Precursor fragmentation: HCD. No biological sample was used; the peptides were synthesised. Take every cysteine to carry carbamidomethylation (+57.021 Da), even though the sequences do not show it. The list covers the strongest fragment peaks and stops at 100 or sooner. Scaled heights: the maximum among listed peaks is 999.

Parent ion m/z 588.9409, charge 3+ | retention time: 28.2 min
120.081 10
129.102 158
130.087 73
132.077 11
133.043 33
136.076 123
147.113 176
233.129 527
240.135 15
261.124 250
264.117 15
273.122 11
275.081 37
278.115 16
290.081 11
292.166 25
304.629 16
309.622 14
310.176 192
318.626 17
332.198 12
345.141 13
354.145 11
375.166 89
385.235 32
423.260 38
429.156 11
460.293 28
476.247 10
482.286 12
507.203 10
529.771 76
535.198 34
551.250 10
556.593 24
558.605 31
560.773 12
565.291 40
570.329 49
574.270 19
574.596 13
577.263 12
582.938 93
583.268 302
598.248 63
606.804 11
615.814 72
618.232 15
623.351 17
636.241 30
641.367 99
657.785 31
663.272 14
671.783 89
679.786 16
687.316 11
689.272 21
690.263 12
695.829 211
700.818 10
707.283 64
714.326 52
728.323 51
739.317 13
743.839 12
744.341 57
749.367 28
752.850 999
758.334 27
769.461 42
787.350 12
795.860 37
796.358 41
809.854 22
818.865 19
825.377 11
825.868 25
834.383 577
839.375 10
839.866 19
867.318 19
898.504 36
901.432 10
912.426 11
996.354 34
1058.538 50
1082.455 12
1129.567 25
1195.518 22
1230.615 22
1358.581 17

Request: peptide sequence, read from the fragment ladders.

The precursor at m/z 588.9409 with charge 3+ has a neutral mass of 1763.801 Da.

y-ion ladder, read starting at the C-terminus, from H2O plus a proton (19.018):
y1 147.113: +128.095 = K
y2 310.176: +163.063 = Y
y3 423.260: +113.084 = L/I
y4 570.329: +147.069 = F
y5 641.367: +71.038 = A
y6 769.461: +128.094 = K
y7 898.504: +129.043 = E
y8 1058.538: +160.034 = C(+57.02)
y9 1129.567: +71.029 = A
y10 1230.615: +101.048 = T
End of the y ladder to MH+: 534.19 = a gap, not read here

b-ion ladder, read starting at the N-terminus, from a single proton (1.007):
b2 261.124: +260.117 = maybe L/I + M(+15.99), or P + Y; order not shown
b3 375.166: +114.042 = N
b4 535.198: +160.032 = C(+57.02)
b5 636.241: +101.043 = T
b6 707.283: +71.042 = A
b7 867.318: +160.035 = C(+57.02)
b8 996.354: +129.036 = E

Combined: [260.117]NCTACEKAFLYK. These steps give only the mass of each gap. Any L could be I.

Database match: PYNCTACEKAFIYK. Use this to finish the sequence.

PY accounts for the 260.117 gap (calc. 260.116).
Calculated mass 1763.801 Da; observed 1763.801 Da.

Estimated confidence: almost certain, 99%
Peak annotations: 120.08 immonium F, 129.10 y1-H2O, 130.09 y1-NH3, 133.04 immonium C(cam), 136.08 immonium Y, 147.11 y1, 233.13 a2, 261.12 b2, 275.08 internal NC, 278.12 internal YN, 290.08 internal CE, 292.17 y2-H2O, 310.18 y2, 332.20 internal AFI, 375.17 b3, 385.24 y6++, 423.26 y3, 460.29 internal KAFI, 476.25 internal EKAF, 507.20 a4, 529.77 y8++, 535.20 b4, 556.59 y13+++, 565.29 y9++, 570.33 y4, 582.94 parent-H2O+++, 583.27 parent-NH3+++, 598.25 b10++, 606.80 y10-H2O++, 615.81 y10++, 618.23 b5-H2O, 636.24 b5, 641.37 y5, 663.27 b11-NH3++, 671.78 b11++, 687.32 y11-NH3++, 689.27 b6-H2O, 695.83 y11++, 707.28 b6, 728.32 b12++, 743.84 y12-H2O++, 744.34 y12-NH3++, 752.85 y12++, 769.46 y6, 809.85 b13++, 825.38 y13-H2O++, 825.87 y13-NH3++, 834.38 y13++, 867.32 b7, 898.50 y7, 996.35 b8, 1058.54 y8, 1129.57 y9, 1230.62 y10